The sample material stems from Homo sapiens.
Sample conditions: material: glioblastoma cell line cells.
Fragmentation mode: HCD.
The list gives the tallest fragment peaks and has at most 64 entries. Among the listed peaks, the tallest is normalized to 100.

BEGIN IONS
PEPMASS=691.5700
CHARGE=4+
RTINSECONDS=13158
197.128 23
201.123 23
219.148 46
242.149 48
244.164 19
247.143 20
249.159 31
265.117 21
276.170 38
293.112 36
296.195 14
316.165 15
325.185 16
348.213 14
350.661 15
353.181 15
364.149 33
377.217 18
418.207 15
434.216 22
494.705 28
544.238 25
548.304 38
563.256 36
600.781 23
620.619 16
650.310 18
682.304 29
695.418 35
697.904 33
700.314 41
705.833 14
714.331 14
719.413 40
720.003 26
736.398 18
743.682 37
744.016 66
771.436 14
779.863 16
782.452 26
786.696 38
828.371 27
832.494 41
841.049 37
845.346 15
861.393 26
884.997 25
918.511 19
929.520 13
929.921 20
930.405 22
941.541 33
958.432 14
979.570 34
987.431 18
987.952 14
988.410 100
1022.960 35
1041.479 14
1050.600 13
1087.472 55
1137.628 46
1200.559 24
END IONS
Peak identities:
434.22 → y3 +C(+57.02)VR
563.26 → y4 +E
700.31 → y5 +H
350.66 → y5++
828.37 → y6 +Q
988.41 → y7 +C(+57.02)
494.71 → y7++
1087.47 → y8 +V
544.24 → y8++
1200.56 → y9 +L
600.78 → y9++
650.31 → y10++ +V
779.86 → y12++ +MQ
861.39 → y13++ +Y
929.92 → y14++ +H
987.43 → y15++ +D
1022.96 → y16++ +A
682.30 → y16+++
720.00 → y17+++ +I
743.68 → y18+++ +A
786.70 → y19+++ +E
841.05 → y20+++ +Y
242.15 → b3 +AGL
1041.48 → b10
705.83 → y11-NH3++
265.12 → int. YE-CO
293.11 → int. YE
364.15 → int. YEA
744.02 → y18+++ isotope
Proposed sequence: AGLYEAIADHYMQVLVC(+57.02)QHEC(+57.02)VR via the M+1 peak
Match confidence: 90%
Mods: carbamidomethylation on C17 and carbamidomethylation on C21
Chemical formula: C119H184N34O36S3
Calculated monoisotopic mass: 2761.2775 Da
Explained intensity: 53%
Cleavages seen: 17 of 22
Source protein: Prolyl 3-hydroxylase 2 (P3H2, Q8IVL5)
Residues: 267-289
Organism: Homo sapiens
Measured neutral mass: 2762.251 Da (M+1 peak)
Residues the ladder does not order: A1-L3, M12-Q13, C21-R23